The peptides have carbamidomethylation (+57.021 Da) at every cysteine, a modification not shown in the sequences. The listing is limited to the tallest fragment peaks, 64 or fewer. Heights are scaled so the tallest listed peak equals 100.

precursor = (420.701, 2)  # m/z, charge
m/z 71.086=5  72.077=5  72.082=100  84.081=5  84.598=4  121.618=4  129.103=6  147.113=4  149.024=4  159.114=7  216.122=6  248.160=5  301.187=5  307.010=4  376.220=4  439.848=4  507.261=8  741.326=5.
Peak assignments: imm(V) 72.082; imm(K-NH3) 84.081; y1-H2O 129.103; y1 147.113; a2 159.114; y2 248.160; y3 376.220; y4 507.261; y6 741.326
Peptide matches:
  VSM[Oxidation]MQTK: fairly high, 90%
  VSMM[Oxidation]QTK: very low, 5%
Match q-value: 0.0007; Precursor neutral mass: 839.387 Da; Stretches of unproven order: S2-M3

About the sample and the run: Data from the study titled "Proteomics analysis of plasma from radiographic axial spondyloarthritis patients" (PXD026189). The biological material was derived from Homo sapiens. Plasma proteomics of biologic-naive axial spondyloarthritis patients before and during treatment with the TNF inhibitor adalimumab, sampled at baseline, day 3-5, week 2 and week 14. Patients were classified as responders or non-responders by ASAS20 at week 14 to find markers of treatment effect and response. Sample conditions: material: depleted plasma; treatment: adalimumab; clinical group: axial spondyloarthritis, responder. enzyme=trypsin. MS used: Q Exactive HF.